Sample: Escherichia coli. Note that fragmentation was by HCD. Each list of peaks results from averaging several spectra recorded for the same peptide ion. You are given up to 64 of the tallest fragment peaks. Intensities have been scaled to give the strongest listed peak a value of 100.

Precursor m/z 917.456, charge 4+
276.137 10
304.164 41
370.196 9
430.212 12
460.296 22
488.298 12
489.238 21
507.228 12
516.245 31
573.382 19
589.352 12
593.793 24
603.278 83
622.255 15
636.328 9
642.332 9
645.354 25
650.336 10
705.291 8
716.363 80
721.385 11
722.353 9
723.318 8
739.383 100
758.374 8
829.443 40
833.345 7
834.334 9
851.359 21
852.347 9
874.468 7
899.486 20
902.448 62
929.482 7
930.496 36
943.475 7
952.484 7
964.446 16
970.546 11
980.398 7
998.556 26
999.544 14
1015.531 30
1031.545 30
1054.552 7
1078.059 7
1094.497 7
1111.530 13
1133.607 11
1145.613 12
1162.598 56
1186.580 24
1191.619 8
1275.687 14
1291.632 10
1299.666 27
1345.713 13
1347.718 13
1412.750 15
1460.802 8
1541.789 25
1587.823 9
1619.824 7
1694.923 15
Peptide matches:
* SLESAAQAAKNDLIEPFFDDTQIFIYPGFQYK [0.90]
Molecular formula: C171H248N38O52; Calculated mass: 3665.7930 Da; Intensity explained: 37%; Backbone bonds with an ion: 12 of 31
Peak annotations:
276.137 10 unassigned
304.164 41 unassigned
370.196 9 y6²⁺
430.212 12 internal PGFQ
460.296 22 unassigned
488.298 12 unassigned
489.238 21 unassigned
507.228 12 internal PFFD
516.245 31 unassigned
573.382 19 unassigned
589.352 12 unassigned
593.793 24 b12²⁺
603.278 83 unassigned
622.255 15 internal PFFDD
636.328 9 unassigned
642.332 9 y5
645.354 25 unassigned
650.336 10 b13²⁺
705.291 8 unassigned
716.363 80 unassigned
721.385 11 unassigned
722.353 9 y6-NH3
723.318 8 unassigned
739.383 100 y6
758.374 8 b8
829.443 40 unassigned
833.345 7 unassigned
834.334 9 unassigned
851.359 21 unassigned
852.347 9 unassigned
874.468 7 unassigned
899.486 20 unassigned
902.448 62 y7
929.482 7 unassigned
930.496 36 unassigned
943.475 7 unassigned
952.484 7 unassigned
964.446 16 unassigned
970.546 11 unassigned
980.398 7 unassigned
998.556 26 unassigned
999.544 14 unassigned
1015.531 30 y8
1031.545 30 unassigned
1054.552 7 unassigned
1078.059 7 unassigned
1094.497 7 unassigned
1111.530 13 unassigned
1133.607 11 unassigned
1145.613 12 unassigned
1162.598 56 y9
1186.580 24 b12
1191.619 8 unassigned
1275.687 14 y10
1291.632 10 unassigned
1299.666 27 b13
1345.713 13 unassigned
1347.718 13 unassigned
1412.750 15 b14
1460.802 8 unassigned
1541.789 25 b15
1587.823 9 unassigned
1619.824 7 y13
1694.923 15 unassigned